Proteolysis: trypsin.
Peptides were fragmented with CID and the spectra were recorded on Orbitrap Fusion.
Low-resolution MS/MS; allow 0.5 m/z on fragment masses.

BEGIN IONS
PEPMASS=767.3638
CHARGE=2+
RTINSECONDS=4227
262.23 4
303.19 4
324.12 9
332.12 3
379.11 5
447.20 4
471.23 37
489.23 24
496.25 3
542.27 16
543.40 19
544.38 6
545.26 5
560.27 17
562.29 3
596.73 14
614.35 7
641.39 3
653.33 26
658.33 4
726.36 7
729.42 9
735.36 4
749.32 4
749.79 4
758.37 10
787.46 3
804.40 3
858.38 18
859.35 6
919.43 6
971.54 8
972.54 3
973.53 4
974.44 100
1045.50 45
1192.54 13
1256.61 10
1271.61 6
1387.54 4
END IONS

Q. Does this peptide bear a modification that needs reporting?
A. Yes. To report: oxidation on M4 and carbamidomethylation on C8.

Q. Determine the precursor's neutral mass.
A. Neutral mass: 1532.713 Da; formula: (m/z − 1.00728) × 2.

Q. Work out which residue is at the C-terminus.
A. K, lysine.

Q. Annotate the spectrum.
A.
303.19 → y3 +GVK
974.44 → y9
1045.50 → y10 +A
1192.54 → y11 +M(ox)
596.73 → y11^2
653.33 → y12^2 +I
560.27 → b5
1387.54 → b13
324.12 → b3-18
471.23 → b4-18
542.27 → b5-18
489.23 → y5 or b4
758.37 → precursor-18^2

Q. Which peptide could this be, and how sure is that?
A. EVIM(ox)APDC(cam)IGEGVK 99%

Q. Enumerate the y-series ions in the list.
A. y3, y9, y10, y11 and y12.